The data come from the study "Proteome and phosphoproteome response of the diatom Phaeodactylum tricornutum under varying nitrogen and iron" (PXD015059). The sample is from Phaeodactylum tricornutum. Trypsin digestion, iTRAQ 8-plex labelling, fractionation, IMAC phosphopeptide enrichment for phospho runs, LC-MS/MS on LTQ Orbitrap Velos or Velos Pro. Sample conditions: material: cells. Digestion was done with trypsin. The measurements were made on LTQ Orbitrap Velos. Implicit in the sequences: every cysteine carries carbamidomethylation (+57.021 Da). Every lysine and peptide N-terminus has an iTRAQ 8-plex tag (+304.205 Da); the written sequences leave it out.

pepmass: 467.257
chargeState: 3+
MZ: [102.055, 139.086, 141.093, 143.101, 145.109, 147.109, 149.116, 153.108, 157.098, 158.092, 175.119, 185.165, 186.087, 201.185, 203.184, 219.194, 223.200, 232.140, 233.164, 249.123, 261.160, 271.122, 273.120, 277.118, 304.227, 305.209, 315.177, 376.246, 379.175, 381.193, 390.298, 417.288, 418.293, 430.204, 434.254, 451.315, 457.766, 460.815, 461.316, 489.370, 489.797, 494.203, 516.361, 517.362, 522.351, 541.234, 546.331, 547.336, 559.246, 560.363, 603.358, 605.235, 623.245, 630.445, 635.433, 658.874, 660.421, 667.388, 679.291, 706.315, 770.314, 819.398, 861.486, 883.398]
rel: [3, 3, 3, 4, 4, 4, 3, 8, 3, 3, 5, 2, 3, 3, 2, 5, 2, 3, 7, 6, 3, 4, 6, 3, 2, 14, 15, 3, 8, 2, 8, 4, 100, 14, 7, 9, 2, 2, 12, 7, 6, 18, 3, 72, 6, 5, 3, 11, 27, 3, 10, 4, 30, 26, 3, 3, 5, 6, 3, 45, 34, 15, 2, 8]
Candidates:
* LVLFEDM[Oxidation]GR	99%
Chemical formula: C55[13C]7H102N15[15N]O18S
Monoisotopic mass: 1398.7484 Da
Backbone bonds with an ion: 8 of 8
Organism: Phaeodactylum tricornutum
Order not shown by the fragments: none
Matched peaks:
418.29	b_1
517.36	b_2
706.32	y_6-CH4SO
770.31	y_6
623.25	y_5
559.25	y_5-CH4SO
630.45	b_3
494.20	y_4
819.40	y_7-CH4SO
315.18	y_3-CH4SO
430.20	y_4-CH4SO
379.18	y_3
390.30	a_1
883.40	y_7
233.16	int LF-CO
489.37	a_2
249.12	int FE-CO
175.12	y_1
605.24	y_5-H2O
232.14	y_2
277.12	int FE
102.06	E immonium
158.09	y_1-NH3
261.16	int LF